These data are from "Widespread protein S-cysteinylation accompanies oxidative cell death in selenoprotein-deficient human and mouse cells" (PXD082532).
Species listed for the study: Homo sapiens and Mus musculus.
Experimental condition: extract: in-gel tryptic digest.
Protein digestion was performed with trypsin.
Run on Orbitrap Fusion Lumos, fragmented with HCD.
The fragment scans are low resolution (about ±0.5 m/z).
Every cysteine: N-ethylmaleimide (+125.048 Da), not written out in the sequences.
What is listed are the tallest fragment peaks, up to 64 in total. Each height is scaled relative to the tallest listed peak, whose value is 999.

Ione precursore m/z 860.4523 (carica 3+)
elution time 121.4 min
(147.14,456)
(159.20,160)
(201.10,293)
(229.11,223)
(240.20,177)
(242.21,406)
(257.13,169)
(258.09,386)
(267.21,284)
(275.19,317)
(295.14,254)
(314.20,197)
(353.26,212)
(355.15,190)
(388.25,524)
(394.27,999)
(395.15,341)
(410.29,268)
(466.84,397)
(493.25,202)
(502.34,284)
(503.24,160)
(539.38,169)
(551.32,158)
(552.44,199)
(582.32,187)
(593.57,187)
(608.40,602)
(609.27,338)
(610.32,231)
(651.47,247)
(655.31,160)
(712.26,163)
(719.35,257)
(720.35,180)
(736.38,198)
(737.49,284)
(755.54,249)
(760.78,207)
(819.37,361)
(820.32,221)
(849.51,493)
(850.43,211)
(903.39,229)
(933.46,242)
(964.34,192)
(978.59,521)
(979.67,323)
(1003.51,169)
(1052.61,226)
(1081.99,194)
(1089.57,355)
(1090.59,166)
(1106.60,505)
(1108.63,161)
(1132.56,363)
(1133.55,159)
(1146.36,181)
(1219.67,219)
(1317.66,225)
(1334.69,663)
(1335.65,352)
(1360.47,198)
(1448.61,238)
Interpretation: M(ox)FVVTGPALAEIDLQELQGYLQK - confident, 99%
Mods: oxidation on M1
Elemental formula: C117H187N27O36S
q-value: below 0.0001
Source protein: Anaphase-promoting complex subunit 2 (ANAPC2, Q9UJX6)
Residues: 779-801
Protein's organism: Homo sapiens
Observed mass: 2578.335 Da
Order taken from the database: M1-F2, T5-G6, P7-A8
Fragment ions: y1 at 147.14 | y2-H2O at 257.13 | y2 at 275.19 | b2 at 295.14 | y3 at 388.25 | b3 at 394.27 | b3+i at 395.15 | b9²⁺ at 466.84 | b4 at 493.25 | b10²⁺ at 502.34 | y4 at 551.32 | y5 at 608.40 | b6 at 651.47 | y6-NH3 at 719.35 | y6 at 736.38 | b14²⁺ at 737.49 | b8 at 819.37 | b8+i at 820.32 | y7 at 849.51 | y7+i at 850.43 | y8 at 978.59 | y8+i at 979.67 | b10 at 1003.51 | y9-NH3 at 1089.57 | y9-NH3+i at 1090.59 | y9 at 1106.60 | b11 at 1132.56 | b11+i at 1133.55 | y10 at 1219.67 | y11-NH3 at 1317.66 | y11 at 1334.69 | y11+i at 1335.65